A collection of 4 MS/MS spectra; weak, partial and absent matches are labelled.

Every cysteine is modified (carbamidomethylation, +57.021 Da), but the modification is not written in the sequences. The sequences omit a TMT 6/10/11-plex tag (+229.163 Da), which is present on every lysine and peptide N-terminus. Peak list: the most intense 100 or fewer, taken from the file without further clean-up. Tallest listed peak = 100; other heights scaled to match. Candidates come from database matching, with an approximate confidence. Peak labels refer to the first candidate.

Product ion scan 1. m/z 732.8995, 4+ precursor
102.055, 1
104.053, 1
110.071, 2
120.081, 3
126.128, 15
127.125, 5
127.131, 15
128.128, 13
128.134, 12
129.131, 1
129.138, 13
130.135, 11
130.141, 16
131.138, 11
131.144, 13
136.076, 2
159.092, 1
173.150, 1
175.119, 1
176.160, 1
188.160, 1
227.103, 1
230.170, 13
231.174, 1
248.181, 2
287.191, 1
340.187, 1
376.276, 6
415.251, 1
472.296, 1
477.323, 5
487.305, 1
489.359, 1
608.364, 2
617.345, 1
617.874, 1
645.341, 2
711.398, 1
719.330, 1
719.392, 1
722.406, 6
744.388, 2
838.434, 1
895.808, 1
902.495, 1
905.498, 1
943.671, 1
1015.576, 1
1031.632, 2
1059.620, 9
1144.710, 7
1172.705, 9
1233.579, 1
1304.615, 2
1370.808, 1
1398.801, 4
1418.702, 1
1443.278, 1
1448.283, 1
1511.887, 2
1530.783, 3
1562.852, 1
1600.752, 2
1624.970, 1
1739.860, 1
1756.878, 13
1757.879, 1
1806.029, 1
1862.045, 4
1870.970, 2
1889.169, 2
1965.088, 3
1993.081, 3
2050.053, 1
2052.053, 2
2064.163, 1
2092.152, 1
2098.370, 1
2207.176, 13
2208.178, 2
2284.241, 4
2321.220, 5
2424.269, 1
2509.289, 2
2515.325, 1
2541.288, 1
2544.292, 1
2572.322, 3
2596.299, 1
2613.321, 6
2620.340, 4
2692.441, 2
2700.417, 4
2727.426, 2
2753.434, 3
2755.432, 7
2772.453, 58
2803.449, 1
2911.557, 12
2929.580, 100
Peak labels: none made
Likeliest peptide: no peptide assigned
Observed mass: 2927.569 Da

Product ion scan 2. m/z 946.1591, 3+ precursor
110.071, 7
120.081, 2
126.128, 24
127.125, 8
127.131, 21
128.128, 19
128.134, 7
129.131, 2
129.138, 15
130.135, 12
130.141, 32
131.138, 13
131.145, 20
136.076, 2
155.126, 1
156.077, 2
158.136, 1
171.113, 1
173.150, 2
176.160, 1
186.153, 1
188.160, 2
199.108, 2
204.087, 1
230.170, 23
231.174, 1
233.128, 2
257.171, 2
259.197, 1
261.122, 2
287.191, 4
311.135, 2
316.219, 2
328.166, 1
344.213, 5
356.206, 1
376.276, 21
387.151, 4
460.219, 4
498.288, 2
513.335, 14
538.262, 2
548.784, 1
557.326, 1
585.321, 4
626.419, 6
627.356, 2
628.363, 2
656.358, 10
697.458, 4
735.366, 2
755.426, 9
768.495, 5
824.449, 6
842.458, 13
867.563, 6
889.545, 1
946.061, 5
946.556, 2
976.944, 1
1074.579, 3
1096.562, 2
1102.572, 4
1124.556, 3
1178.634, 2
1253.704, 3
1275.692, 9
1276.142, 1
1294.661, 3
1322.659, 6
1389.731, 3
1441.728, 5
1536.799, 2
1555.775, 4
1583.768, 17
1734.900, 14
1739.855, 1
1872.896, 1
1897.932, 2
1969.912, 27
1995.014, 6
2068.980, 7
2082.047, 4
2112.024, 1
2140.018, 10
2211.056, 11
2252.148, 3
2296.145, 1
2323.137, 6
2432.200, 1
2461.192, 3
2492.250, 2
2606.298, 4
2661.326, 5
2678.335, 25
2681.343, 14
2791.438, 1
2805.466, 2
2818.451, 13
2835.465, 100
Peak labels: none made
Likeliest peptide: unknown
Observed mass: 2835.455 Da

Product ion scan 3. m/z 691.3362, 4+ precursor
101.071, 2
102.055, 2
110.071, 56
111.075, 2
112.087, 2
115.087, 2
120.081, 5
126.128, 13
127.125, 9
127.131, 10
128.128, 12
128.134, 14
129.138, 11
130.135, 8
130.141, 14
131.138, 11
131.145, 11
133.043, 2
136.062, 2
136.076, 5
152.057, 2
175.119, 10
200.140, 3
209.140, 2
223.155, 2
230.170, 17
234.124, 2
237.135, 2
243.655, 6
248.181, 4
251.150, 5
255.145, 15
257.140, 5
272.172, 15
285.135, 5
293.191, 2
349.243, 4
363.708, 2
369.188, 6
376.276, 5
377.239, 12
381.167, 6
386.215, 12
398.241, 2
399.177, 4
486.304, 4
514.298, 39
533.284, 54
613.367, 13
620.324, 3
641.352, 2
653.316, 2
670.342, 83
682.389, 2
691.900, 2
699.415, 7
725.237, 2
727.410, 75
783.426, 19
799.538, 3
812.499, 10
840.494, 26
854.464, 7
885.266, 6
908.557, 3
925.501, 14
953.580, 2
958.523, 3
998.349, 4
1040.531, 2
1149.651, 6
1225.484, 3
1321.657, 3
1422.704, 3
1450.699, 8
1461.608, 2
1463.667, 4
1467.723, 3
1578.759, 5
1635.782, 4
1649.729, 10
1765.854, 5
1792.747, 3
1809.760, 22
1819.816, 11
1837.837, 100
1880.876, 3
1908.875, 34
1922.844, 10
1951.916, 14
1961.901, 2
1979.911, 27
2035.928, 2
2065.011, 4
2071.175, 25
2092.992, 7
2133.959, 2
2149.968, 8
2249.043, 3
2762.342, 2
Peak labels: 1837.837 b14, 670.342 y5, 727.410 b4, 110.071 imm H, 533.284 y4, 514.298 b2, 1908.875 b15, 1979.911 b16, 840.494 b5, 1809.760 y16, 783.426 y6, 230.170 cleaved tag, 255.145 y2-NH3, 272.172 y2, 925.501 y8, 1951.916 a16, 128.134 reporter, 130.141 reporter, 613.367 b3, 126.128 reporter, 128.128 reporter, 377.239 b1, 386.215 y3, 129.138 reporter, 131.138 reporter, 1819.816 b14-H2O, 131.145 reporter, 175.119 y1, 127.131 reporter, 1922.844 y17, 812.499 a5, 1649.729 y15, 127.125 reporter, 130.135 reporter, 2149.968 y19, 1450.699 b10, 699.415 a4, 854.464 y7, 2092.992 b17, 369.188 y3-NH3, 285.135 internal-HF, 1578.759 b11, 120.081 imm F, 251.150 internal-LH, 257.140 internal-HF-CO, 1635.782 b12, 1463.667 y13, 2065.011 a17, 399.177 internal-HFN, 486.304 a2, 349.243 a1, 1422.704 a10, 1792.747 y16-NH3, 1880.876 a15, 2249.043 y20, 111.075 imm H iso1, 223.155 internal-LH-CO, 112.087 imm R-NH3, 953.580 b6, 133.043 imm C(cam), 101.071 imm Q, 1040.531 y9, 2035.928 y18, 1961.901 b16-H2O, 102.055 imm E, 653.316 y5-NH3, 2762.342 precursor, 237.135 internal-HV, 209.140 internal-HV-CO
Likeliest peptide: FHVNLLCGEEQGSDAALHFNPR with a sodium ion in place of a proton (+21.982 Da) (unlocalised) (prob. 90%)
Protein match: Galectin-7 (LGALS7, P47929)
Observed mass: 2761.316 Da

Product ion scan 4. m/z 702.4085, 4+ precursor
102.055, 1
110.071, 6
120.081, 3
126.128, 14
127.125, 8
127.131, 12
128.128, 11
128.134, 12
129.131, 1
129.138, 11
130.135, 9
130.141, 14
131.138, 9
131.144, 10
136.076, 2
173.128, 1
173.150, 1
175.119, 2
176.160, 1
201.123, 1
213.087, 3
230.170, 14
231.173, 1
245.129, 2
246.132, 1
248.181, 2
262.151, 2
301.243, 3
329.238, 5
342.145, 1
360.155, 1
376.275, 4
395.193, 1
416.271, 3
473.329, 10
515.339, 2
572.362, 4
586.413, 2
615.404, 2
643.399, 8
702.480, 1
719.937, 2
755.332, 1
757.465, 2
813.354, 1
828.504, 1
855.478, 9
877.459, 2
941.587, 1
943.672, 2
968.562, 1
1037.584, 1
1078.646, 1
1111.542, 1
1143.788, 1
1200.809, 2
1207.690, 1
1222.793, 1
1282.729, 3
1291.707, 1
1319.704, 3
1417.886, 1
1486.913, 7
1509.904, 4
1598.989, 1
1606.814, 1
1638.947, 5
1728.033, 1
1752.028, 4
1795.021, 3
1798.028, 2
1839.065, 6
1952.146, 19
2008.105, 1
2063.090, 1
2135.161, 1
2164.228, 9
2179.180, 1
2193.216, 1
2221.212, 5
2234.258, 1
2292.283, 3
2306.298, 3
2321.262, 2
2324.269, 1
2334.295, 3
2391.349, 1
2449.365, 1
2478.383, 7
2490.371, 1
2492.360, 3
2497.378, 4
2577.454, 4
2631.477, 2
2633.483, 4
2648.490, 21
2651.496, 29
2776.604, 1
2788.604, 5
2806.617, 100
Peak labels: 2806.617 precursor, 1952.146 y14, 130.141 reporter, 230.170 cleaved tag, 126.128 reporter, 127.131 reporter, 128.134 reporter, 129.138 reporter, 128.128 reporter, 131.144 reporter, 473.329 y2, 855.478 b7, 2164.228 y16, 130.135 reporter, 131.138 reporter, 643.399 b5, 127.125 reporter, 2478.383 y20, 1839.065 y13, 1638.947 y11, 2221.212 b18, 329.238 b1, 1509.904 y10, 1752.028 y12, 572.362 b4, 376.275 y1, 2334.295 b19, 2306.298 a19, 416.271 b2, 2292.283 y18, 301.243 a1, 1200.809 y7, 719.937 y9++, 515.339 b3, 943.672 y4, 615.404 a5, 586.413 y3, 2193.216 a18, 231.173 cleaved tag iso1, 2391.349 y19, 1606.814 b14, 102.055 imm E, 129.131 reporter, 1037.584 b9-H2O, 1143.788 y6, 968.562 b8
Likeliest peptide: VSVGAPDLSLEASEGSIKLPK and a sodium ion in place of a proton (+21.982 Da), position not fixed by the fragments (prob. 90%)
Protein match: Neuroblast differentiation-associated protein AHNAK (AHNAK, Q09666)
Observed mass: 2805.605 Da

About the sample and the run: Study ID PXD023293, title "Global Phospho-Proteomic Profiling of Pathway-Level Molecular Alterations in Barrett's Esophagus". Sampled organism(s): Homo sapiens. Proteins were cut into peptides with trypsin. The instrument was Q Exactive HF-X. The software merged each recognised isotope cluster into one peak at charge 1.